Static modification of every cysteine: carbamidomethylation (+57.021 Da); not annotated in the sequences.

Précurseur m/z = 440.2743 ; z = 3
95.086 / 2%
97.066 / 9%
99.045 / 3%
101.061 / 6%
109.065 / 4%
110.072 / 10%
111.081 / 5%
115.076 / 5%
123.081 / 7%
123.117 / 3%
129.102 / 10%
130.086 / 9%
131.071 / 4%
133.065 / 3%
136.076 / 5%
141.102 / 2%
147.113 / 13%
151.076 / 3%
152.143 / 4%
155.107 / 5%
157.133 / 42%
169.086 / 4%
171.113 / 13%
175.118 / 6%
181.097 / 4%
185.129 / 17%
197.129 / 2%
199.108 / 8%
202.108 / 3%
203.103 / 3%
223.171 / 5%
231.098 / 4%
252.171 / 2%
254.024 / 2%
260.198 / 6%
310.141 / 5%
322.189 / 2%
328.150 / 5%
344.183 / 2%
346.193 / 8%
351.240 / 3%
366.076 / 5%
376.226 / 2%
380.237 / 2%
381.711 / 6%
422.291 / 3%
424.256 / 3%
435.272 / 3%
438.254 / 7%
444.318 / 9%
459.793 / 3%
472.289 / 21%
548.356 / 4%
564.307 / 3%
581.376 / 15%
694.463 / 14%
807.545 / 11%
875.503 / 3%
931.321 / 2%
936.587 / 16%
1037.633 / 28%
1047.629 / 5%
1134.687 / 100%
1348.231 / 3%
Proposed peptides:
#1 LAPTELIHALLK (confident, 99%)
PTMs: none; Formula: C62H107N15O16; Precursor mass error: -0.7 ppm; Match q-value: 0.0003; Source protein: NAD-specific glutamate dehydrogenase (gdhB, Q9HZE0); Neutral mass: 1317.801 Da; Order not fixed by the main ion series: L1-A2, A9-L10
Matched peaks:
95.086 / 2% <?>
97.066 / 9% <?>
99.045 / 3% <?>
101.061 / 6% <?>
109.065 / 4% <?>
110.072 / 10% <imm(H)>
111.081 / 5% <?>
115.076 / 5% <?>
123.081 / 7% <?>
123.117 / 3% <?>
129.102 / 10% <y1-H2O>
130.086 / 9% <y1-NH3>
131.071 / 4% <?>
133.065 / 3% <?>
136.076 / 5% <?>
141.102 / 2% <?>
147.113 / 13% <y1>
151.076 / 3% <?>
152.143 / 4% <?>
155.107 / 5% <?>
157.133 / 42% <a2>
169.086 / 4% <?>
171.113 / 13% <internal PT-CO>
175.118 / 6% <?>
181.097 / 4% <internal PT-H2O>
185.129 / 17% <b2>
197.129 / 2% <?>
199.108 / 8% <internal PT>
202.108 / 3% <?>
203.103 / 3% <internal TE-CO>
223.171 / 5% <?>
231.098 / 4% <internal TE>
252.171 / 2% <?>
254.024 / 2% <?>
260.198 / 6% <y2>
310.141 / 5% <internal PTE-H2O>
322.189 / 2% <internal IHA>
328.150 / 5% <internal PTE>
344.183 / 2% <internal TEL>
346.193 / 8% <?>
351.240 / 3% <?>
366.076 / 5% <?>
376.226 / 2% <?>
380.237 / 2% <?>
381.711 / 6% <?>
422.291 / 3% <?>
424.256 / 3% <?>
435.272 / 3% <internal LIHA>
438.254 / 7% <b8++>
444.318 / 9% <y4>
459.793 / 3% <y8-H2O++>
472.289 / 21% <?>
548.356 / 4% <?>
564.307 / 3% <?>
581.376 / 15% <y5>
694.463 / 14% <y6>
807.545 / 11% <y7>
875.503 / 3% <b8>
931.321 / 2% <?>
936.587 / 16% <y8>
1037.633 / 28% <y9>
1047.629 / 5% <?>
1134.687 / 100% <y10>
1348.231 / 3% <?>

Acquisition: The biological material was derived from Pseudomonas aeruginosa BWHPSA046. Target proteins of the cyclophostin/cyclipostin analog inhibitor probe CyC32yne were captured from a total lysate of Pseudomonas aeruginosa PAO1 by click-chemistry activity-based protein profiling. Probe-treated lysate was compared with a DMSO control lysate by label-free proteomics. Conditions of this sample: strain: PAO1; material: total cell lysate; extract: streptavidin enrichment of desthiobiotin-clicked proteins. Enzyme used for proteolysis: trypsin. Mass spectrometer: Q Exactive Plus. The software merged each recognised isotope cluster into one peak at charge 1.